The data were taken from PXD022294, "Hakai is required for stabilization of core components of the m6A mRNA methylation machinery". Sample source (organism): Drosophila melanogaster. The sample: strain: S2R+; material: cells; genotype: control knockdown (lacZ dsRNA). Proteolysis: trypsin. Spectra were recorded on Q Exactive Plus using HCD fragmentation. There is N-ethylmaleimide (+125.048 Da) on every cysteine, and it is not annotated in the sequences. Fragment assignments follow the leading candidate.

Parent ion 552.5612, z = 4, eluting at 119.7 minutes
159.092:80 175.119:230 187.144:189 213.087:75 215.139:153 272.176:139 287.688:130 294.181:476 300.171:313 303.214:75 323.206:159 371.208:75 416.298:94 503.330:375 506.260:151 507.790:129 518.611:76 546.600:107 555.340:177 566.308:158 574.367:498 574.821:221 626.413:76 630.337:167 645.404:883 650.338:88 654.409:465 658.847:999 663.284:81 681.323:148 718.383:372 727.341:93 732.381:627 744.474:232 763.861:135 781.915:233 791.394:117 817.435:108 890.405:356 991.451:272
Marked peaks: y1 175.12, y2 303.21, y3 416.30, y4 503.33, y5 574.37, y5^2+ 287.69, y6 645.40, y6^2+ 323.21, y7 744.47, y14^3+ 518.61, b4 555.34, b5 654.41, b9^2+ 566.31, b10^2+ 630.34, b11^2+ 658.85, b12^2+ 732.38, b13^2+ 781.92, b14^2+ 817.44, b11-NH3^2+ 650.34, a5 626.41, internal PHENQG 663.28, imm(W) 159.09
Peptide: RLVWVPHENQGFVAASIKR [confident, 99%]
Mass error: +1.5 ppm
Intensity explained: 63%
Bond coverage: 12 of 18
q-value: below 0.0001
Observed mass: 2206.216 Da
Order not shown by the fragments: R1-W4, P6-N9